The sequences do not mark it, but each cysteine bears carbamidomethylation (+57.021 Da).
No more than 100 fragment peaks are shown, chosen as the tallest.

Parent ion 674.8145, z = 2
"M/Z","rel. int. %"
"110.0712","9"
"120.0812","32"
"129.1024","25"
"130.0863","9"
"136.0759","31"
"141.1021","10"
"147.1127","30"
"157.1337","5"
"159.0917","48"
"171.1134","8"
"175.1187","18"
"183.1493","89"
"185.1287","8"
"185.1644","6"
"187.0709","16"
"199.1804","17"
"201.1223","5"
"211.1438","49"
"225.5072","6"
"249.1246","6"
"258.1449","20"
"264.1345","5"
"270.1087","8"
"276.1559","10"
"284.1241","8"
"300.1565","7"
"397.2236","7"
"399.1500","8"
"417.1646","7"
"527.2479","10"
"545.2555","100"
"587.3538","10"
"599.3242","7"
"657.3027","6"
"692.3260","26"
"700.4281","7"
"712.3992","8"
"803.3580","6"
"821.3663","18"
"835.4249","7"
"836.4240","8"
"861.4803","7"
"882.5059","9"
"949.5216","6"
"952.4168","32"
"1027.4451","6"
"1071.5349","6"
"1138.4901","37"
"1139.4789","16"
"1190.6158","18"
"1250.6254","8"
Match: PLWMEFPGDEK 90%
Monoisotopic mass: 1347.6169 Da; Matched intensity: 66%; Cleavages seen: 7 of 10
Fragment ions:
147.11,y1
276.16,y2
545.26,y5
692.33,y6
821.37,y7
952.42,y8
1138.49,y9
211.14,b2
397.22,b3
657.30,b5
129.10,y1-H2O
130.09,y1-NH3
258.14,y2-H2O
527.25,y5-H2O
803.36,y7-H2O
183.15,a2
270.11,PGD internal
399.15,PGDE internal
120.08,imm(F)
159.09,imm(W)

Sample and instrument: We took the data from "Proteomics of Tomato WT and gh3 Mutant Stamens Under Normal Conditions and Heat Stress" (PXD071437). The sample comes from Solanum lycopersicum. enzyme=trypsin. Spectrometer: Q Exactive.